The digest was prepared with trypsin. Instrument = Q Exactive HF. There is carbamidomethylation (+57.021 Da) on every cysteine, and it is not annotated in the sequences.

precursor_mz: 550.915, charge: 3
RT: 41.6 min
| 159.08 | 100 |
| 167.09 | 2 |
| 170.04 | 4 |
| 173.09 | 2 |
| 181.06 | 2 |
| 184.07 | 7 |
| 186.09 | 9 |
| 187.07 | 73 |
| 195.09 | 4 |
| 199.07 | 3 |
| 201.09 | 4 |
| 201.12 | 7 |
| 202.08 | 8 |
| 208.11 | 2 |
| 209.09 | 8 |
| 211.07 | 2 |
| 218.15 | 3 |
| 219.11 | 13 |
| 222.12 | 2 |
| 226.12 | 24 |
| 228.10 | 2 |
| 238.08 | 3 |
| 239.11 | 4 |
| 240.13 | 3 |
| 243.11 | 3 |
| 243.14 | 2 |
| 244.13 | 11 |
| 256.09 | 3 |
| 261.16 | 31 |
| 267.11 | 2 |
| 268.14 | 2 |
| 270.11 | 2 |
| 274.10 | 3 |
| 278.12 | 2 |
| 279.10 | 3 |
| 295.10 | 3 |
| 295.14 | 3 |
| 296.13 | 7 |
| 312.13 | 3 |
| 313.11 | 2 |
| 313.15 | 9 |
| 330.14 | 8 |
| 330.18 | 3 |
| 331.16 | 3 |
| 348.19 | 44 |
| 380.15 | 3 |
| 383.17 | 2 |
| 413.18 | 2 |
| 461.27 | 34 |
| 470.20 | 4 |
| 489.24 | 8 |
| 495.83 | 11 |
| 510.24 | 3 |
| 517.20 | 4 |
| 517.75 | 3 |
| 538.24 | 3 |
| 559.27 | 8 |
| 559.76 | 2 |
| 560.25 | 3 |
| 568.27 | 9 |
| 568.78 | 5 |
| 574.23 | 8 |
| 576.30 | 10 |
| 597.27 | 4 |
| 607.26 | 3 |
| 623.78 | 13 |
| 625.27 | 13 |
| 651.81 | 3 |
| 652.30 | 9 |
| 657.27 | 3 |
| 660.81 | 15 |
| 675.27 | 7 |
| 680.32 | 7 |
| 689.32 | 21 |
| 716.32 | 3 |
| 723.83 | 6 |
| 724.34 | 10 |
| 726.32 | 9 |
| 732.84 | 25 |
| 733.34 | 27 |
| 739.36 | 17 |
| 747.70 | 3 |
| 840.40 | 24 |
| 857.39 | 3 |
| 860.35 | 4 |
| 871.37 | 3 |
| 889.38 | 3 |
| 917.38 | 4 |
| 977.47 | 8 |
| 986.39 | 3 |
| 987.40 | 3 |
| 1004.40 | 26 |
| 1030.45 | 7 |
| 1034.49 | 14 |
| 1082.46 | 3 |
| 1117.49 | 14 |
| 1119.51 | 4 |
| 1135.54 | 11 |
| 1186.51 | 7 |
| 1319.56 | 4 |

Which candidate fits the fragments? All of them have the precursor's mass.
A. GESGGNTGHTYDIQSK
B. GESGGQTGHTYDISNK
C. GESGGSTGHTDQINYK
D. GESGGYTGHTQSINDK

It's B: GESGGQTGHTYDISNK. How many b and y ions does each candidate match? 5 for A, 17 for B, 6 for C and 6 for D.

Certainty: high
Peaks accounted for: 261.16 -> y2, 348.19 -> y3, 461.27 -> y4, 576.30 -> y5, 739.36 -> y6, 840.40 -> y7, 977.47 -> y8, 489.24 -> y8++, 1034.49 -> y9, 517.75 -> y9++, 1135.54 -> y10, 568.27 -> y10++, 660.81 -> y12++, 689.32 -> y13++, 732.84 -> y14++, 187.07 -> b2, 274.10 -> b3, 243.14 -> y2-H2O, 244.13 -> y2-NH3, 330.18 -> y3-H2O, 331.16 -> y3-NH3, 559.27 -> y5-NH3, 559.76 -> y10-NH3++, 623.78 -> y11-NH3++, 651.81 -> y12-H2O++, 652.30 -> y12-NH3++, 680.32 -> y13-H2O++, 723.83 -> y14-H2O++, 256.09 -> b3-H2O, 313.11 -> b4-H2O, 159.08 -> a2, 167.09 -> internal-GH-CO, 184.07 -> internal-SN-H2O, 186.09 -> internal-GQ, 195.09 -> internal-GH, 201.12 -> internal-IS, 202.08 -> internal-SN, 239.11 -> internal-HT, 243.11 -> internal-GGQ, 278.12 -> internal-TGH-H2O, 279.10 -> internal-YD, 296.13 -> internal-TGH, 330.14 -> internal-SGGQ, 380.15 -> internal-TYD, 517.20 -> internal-HTYD, 724.34 -> y14-H2O++ isotope, 733.34 -> y14++ isotope